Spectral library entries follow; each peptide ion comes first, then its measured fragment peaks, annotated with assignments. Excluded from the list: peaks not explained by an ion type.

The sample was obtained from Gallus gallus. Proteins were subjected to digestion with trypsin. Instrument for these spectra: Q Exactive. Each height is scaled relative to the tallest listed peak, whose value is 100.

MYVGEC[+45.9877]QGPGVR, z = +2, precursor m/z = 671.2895
104.053	21	imm. M
136.076	46	imm. Y
175.119	24	y1
267.116	100	a2
295.112	41	b2
485.285	15	y5
762.339	30	y7
948.400	93	y9
1047.471	59	y10
1210.536	10	y11
Conf.: high, 99%

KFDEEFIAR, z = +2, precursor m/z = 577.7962
120.081	100	imm. F
175.119	43	y1
506.308	16	y4
569.286	17	prec-NH3^2
635.353	17	y5
764.395	36	y6
879.417	80	y7
1026.490	95	y8
Conf.: high, 99%

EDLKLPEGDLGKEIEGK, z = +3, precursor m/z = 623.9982
102.055	15	a1
129.102	100	y1-H2O
147.112	15	y1
186.122	14	y2-H2O
204.134	35	y2
217.080	7	a2
245.079	21	b2
380.707	8	y7^2
399.152	10	int. PEGD
437.257	15	y8^2
446.264	9	y4
512.232	7	int. PEGDL
523.278	7	y10^2
575.305	13	y5
581.330	26	b5-H2O
599.342	14	b5
617.994	27	prec-H2O^3
636.326	78	y12^2
692.873	29	y13^2
756.913	7	y14^2
760.422	28	y7
804.460	8	y15-H2O^2
873.493	10	y8
979.468	7	b9-H2O
1045.549	11	y10
1271.633	9	y12
Conf.: high, 99%